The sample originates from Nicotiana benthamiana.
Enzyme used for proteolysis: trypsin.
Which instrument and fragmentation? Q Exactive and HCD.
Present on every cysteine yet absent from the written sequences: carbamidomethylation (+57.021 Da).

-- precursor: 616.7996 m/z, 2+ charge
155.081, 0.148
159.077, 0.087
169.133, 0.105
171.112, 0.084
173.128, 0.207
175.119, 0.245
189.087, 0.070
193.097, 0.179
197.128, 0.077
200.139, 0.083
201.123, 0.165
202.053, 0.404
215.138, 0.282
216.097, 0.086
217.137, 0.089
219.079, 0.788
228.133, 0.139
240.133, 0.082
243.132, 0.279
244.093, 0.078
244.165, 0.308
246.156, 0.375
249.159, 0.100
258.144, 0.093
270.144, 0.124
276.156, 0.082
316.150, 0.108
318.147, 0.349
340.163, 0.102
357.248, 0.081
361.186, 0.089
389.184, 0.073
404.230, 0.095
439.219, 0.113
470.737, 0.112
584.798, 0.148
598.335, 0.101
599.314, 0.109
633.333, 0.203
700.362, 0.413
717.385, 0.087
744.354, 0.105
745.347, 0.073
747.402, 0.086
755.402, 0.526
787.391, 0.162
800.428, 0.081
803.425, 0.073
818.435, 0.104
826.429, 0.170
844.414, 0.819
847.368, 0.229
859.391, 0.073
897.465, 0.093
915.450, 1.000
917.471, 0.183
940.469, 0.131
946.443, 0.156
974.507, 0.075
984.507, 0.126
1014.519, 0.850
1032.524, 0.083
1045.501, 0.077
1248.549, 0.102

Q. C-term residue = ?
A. Arginine [R].

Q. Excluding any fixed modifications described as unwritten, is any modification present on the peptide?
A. Yes, list oxidation on M2.

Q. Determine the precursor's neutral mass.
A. (m/z − 1.00728) × 2 = 1231.585 Da.

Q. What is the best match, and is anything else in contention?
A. AM[Oxidation]VAGSPLEDAR
ID confidence: 0.99
Runners-up: n/a

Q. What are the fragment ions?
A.
ion	m/z
b2-CH4SO	155.08
internal VA	171.11
y1	175.12
internal LE-CO	215.14
internal AGS	216.10
b2	219.08
internal VAG	228.13
internal LE	243.13
y2	246.16
b3	318.15
y3	361.19
b4	389.18
precursor-CH4SO^2	584.80
y6	700.36
y7	787.39
y8	844.41
y9	915.45
y10	1014.52